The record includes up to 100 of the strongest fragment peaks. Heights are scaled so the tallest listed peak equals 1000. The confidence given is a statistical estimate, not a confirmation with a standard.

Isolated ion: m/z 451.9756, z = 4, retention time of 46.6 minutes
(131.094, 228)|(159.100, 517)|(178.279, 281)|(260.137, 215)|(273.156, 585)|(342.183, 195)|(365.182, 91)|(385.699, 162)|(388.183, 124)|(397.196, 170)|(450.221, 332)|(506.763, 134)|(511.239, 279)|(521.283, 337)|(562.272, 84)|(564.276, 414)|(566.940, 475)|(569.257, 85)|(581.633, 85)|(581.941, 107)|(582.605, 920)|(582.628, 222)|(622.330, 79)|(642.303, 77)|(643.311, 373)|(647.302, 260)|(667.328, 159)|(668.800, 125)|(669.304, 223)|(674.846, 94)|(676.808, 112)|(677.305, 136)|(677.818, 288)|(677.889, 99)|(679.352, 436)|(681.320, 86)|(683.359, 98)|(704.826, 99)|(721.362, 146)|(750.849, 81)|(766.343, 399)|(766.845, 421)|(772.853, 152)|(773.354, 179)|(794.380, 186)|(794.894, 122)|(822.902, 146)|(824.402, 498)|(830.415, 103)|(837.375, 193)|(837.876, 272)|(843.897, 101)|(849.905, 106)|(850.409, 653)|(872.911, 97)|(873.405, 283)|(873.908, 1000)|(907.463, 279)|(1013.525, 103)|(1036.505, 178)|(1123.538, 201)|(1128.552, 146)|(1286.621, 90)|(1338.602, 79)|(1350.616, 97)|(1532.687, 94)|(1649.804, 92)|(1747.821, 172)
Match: EAFRTGDLESKPDPSR [high]
Molecular formula: C76H121N23O28; Protein: Microtubule cross-linking factor 2 (Mtcl2, E1U8D0); Residues: 784-799; Taxon: Mus musculus
Fragment ions: z1 at 159.100, z6(2+) at 342.183, c3 at 365.182, z7(2+) at 385.699, z8(2+) at 450.221, z9(2+) at 506.763, c4 at 521.283, c10(2+) at 562.272, z10(2+) at 564.276, c5 at 622.330, z12(2+) at 643.311, c12(2+) at 674.846, c6 at 679.352, z6 at 683.359, z13(2+) at 721.362, c7 at 794.380, z14(2+) at 794.894, c15(2+) at 824.402, z15(2+) at 830.415, c8 at 907.463, z9+H at 1013.525, c9 at 1036.505, c10 at 1123.538, z10+H at 1128.552, z12+H at 1286.621

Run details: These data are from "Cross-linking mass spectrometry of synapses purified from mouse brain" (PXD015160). Taxon: Mus musculus. The sample: material: hippocampal synaptosomes; treatment: DSSO cross-linking. Enzymatic digestion was performed using trypsin. Fragmentation by ETD; spectra measured on LTQ Orbitrap.